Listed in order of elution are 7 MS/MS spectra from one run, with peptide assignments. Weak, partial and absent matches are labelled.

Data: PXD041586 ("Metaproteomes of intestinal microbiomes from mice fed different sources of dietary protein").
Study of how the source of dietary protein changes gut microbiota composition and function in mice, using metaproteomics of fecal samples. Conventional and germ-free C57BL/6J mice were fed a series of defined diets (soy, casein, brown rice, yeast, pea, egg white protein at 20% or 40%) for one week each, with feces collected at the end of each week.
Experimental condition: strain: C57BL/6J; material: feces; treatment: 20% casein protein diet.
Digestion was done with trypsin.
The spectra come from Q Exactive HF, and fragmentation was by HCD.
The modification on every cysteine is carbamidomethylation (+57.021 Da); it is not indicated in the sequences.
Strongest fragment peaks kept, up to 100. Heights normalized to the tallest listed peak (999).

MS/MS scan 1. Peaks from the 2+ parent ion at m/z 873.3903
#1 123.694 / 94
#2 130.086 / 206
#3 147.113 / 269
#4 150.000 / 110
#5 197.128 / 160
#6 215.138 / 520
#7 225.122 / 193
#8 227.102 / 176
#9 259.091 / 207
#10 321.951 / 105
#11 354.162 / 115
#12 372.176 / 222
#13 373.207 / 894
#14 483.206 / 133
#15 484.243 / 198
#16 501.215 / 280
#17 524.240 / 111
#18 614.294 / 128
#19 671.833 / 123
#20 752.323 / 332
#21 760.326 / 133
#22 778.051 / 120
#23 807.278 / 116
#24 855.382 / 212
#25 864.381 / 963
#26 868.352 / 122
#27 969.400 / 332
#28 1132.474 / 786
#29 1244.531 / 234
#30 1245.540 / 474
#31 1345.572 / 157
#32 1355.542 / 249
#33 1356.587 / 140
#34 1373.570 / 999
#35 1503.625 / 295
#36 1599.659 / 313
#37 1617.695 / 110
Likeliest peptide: EIEELYTNTEEPEK and a sodium ion in place of a proton (+21.982 Da), position not fixed by the fragments, 90%
Marked peaks: 130.086 [y1-NH3] | 147.113 [y1] | 215.138 [a2] | 225.122 [b2-H2O] | 227.102 [int(PE)] | 259.091 [int(EE)] | 354.162 [b3-H2O] | 372.176 [b3] | 373.207 [y3] | 483.206 [b4-H2O] | 501.215 [b4] | 524.240 [y4] | 614.294 [b5] | 752.323 [y12(2+)] | 864.381 [precursor-H2O(2+)] | 868.352 [y7] | 969.400 [y8] | 1132.474 [y9] | 1245.540 [y10] | 1345.572 [a11] | 1355.542 [b11-H2O] | 1356.587 [y11-H2O] | 1373.570 [b11] | 1503.625 [y12] | 1599.659 [b13]

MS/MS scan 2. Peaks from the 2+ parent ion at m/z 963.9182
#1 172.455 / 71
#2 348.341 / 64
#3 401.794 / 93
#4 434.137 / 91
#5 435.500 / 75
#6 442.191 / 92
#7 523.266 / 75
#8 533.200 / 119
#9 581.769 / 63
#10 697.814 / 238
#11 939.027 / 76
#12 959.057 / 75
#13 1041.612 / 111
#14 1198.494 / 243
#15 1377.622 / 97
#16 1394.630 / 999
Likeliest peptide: GDTCVPVGQCGCLYQGR, 90%
Modifications: only the fixed ones; Intensity explained: 72%; Bond coverage: 4 of 16; Specificity: one end was not made by the enzyme; Residues whose order the peaks leave open: G1-C4, P6-V7, G8-L13, Y14-R17
Marked peaks: 434.137 [b4] | 523.266 [y4] | 533.200 [b5] | 697.814 [y12(2+)] | 1198.494 [y10] | 1377.622 [y12-NH3] | 1394.630 [y12]

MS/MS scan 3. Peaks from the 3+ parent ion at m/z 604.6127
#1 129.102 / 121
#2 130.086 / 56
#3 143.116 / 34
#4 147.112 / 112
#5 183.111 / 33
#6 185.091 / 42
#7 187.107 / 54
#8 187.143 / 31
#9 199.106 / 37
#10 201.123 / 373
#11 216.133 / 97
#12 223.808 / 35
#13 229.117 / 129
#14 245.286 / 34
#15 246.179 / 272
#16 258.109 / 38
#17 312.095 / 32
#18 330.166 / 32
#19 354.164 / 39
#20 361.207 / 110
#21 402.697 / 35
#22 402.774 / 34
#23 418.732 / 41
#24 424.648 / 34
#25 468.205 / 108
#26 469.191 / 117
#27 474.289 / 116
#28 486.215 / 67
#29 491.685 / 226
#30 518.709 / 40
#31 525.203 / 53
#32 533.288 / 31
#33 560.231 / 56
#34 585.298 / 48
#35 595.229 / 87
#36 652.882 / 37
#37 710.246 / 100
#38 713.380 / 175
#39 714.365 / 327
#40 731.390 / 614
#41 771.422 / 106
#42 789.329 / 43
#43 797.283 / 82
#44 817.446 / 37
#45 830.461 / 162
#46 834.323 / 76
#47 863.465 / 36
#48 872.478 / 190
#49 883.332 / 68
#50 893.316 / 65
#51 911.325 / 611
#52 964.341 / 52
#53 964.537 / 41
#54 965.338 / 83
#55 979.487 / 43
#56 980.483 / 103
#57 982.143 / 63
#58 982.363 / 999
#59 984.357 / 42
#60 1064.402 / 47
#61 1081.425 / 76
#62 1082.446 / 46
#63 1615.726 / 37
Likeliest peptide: CSVQ[Ammonia-loss]HDSNAVQELDVK, 65%
Marked peaks: 129.102 [y1-H2O] | 130.086 [y1-NH3] | 147.112 [y1] | 187.107 [int(SV)] | 201.123 [int(LD-CO)] | 229.117 [int(LD)] | 246.179 [y2] | 258.109 [int(QE)] | 361.207 [y3] | 474.289 [y4] | 486.215 [int(QELD)] | 491.685 [b9(2+)] | 595.229 [b5] | 710.246 [b6] | 713.380 [y6-H2O] | 714.365 [y6-NH3] | 731.390 [y6] | 797.283 [b7] | 830.461 [y7] | 883.332 [a8] | 893.316 [b8-H2O] | 911.325 [b8] | 965.338 [b9-NH3] | 982.363 [b9] | 1064.402 [b10-NH3] | 1081.425 [b10]

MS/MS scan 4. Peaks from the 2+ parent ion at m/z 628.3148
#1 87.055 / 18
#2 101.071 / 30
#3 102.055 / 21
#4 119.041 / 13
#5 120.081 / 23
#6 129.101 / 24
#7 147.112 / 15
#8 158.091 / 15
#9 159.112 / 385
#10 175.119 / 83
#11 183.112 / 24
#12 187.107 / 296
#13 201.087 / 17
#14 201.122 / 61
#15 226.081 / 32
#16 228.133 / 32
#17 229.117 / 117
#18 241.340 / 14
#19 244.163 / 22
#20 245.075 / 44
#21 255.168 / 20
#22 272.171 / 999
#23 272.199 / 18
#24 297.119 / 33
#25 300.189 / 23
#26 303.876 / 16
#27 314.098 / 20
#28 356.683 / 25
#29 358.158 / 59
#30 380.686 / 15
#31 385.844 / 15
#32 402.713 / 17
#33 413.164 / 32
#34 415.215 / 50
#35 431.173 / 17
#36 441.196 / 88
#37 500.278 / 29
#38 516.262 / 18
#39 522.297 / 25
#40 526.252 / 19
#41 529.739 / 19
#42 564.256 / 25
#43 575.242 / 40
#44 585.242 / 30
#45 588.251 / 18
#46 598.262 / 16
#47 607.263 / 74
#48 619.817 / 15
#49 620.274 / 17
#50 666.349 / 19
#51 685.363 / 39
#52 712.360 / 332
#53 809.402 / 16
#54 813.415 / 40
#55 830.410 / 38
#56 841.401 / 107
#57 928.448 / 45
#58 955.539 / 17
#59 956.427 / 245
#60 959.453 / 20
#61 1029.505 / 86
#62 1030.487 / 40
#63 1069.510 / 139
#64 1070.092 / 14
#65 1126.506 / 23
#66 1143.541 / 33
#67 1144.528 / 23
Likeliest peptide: SVIDEPDLDPR, 99%
Modifications: none; Intensity explained: 72%; Bond coverage: 7 of 10; Specificity: one end was not made by the enzyme; Residues whose order the peaks leave open: S1-V2, P6-D7, L8-D9
Marked peaks: 102.055 [immonium E] | 158.091 [y1-NH3] | 159.112 [a2] | 175.119 [y1] | 187.107 [b2] | 201.122 [int(ID-CO)] | 229.117 [int(ID)] | 245.075 [int(DE)] | 272.171 [y2] | 272.199 [a3] | 300.189 [b3] | 356.683 [y6(2+)] | 358.158 [int(IDE)] | 415.215 [b4] | 441.196 [int(PDLD)] | 500.278 [y4] | 526.252 [b5-H2O] | 712.360 [y6] | 841.401 [y7] | 956.427 [y8] | 1069.510 [y9]

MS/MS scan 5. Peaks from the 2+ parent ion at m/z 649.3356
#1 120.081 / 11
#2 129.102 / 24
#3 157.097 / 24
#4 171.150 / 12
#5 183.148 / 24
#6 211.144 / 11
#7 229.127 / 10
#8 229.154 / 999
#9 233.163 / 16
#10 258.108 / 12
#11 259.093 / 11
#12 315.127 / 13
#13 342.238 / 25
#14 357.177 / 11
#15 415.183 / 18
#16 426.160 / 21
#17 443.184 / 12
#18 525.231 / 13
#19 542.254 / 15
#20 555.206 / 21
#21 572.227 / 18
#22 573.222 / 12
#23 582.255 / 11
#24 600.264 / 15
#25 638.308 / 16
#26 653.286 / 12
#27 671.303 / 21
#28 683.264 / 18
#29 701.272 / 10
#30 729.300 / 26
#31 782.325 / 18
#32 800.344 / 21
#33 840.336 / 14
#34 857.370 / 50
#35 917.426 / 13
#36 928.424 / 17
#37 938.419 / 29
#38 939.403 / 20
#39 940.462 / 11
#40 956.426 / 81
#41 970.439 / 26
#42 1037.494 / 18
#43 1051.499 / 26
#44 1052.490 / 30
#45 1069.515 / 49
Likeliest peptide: GVEEGQEQVIPI, 99%
Modifications: none; Intensity explained: 80%; Bond coverage: 7 of 11; Specificity: one end was not made by the enzyme; Residues whose order the peaks leave open: G1-V2, G5-Q6, P11-I12
Marked peaks: 129.102 [a2] | 157.097 [b2] | 211.144 [y2-H2O] | 229.154 [y2] | 258.108 [int(QE)] | 259.093 [int(EE)] | 315.127 [int(EGQ)] | 342.238 [y3] | 357.177 [int(EQV)] | 415.183 [b4] | 443.184 [int(GQEQ)] | 582.255 [b6-H2O] | 600.264 [b6] | 729.300 [b7] | 840.336 [b8-NH3] | 857.370 [b8] | 938.419 [b9-H2O] | 939.403 [b9-NH3] | 956.426 [b9] | 1051.499 [b10-H2O] | 1052.490 [b10-NH3] | 1069.515 [b10]

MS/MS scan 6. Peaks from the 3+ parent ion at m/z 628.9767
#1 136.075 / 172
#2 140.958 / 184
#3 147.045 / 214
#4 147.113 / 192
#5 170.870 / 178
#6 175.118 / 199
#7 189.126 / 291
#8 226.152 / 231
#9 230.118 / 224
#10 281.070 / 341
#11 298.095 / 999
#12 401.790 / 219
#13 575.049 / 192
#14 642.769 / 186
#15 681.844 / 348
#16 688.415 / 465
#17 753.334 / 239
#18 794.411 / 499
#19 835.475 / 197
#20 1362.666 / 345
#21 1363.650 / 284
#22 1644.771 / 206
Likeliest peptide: CHPKPGDEEFSIVLEK, 90%
Modifications: only the fixed ones; Intensity explained: 54%; Bond coverage: 6 of 15; Specificity: one end was not made by the enzyme; Residues whose order the peaks leave open: C1-H2, P3-K4, P5-E9, I12-E15
Marked peaks: 147.113 [y1] | 226.152 [int(PK)] | 298.095 [b2] | 642.769 [b11(2+)] | 681.844 [y12(2+)] | 688.415 [y6] | 794.411 [y14(2+)] | 835.475 [y7] | 1362.666 [y12]

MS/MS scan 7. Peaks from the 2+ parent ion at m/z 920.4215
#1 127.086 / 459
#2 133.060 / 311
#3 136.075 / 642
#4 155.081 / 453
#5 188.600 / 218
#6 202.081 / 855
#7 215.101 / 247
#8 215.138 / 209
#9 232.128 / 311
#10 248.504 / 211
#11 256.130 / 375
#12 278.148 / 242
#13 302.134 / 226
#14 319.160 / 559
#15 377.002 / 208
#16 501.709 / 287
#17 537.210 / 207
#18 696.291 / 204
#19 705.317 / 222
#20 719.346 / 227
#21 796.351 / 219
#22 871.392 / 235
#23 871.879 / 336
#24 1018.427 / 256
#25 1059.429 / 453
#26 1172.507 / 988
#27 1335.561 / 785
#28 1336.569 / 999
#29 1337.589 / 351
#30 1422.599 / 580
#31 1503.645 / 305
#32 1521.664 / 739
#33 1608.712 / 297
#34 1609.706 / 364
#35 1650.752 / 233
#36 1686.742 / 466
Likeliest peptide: GPPCYFAHELYSVSNV, 90%
Modifications: only the fixed ones; Intensity explained: 65%; Bond coverage: 7 of 15; Specificity: one end was not made by the enzyme; Residues whose order the peaks leave open: G1-P2, P3-E9, N15-V16
Marked peaks: 127.086 [a2] | 136.075 [immonium Y] | 155.081 [b2] | 202.081 [int(SN)] | 215.101 [y2-NH3] | 232.128 [y2] | 302.134 [y3-NH3] | 319.160 [y3] | 1059.429 [b9] | 1172.507 [b10] | 1335.561 [b11] | 1336.569 [b11+i] | 1422.599 [b12] | 1503.645 [b13-H2O] | 1521.664 [b13] | 1608.712 [b14] | 1609.706 [b14+i]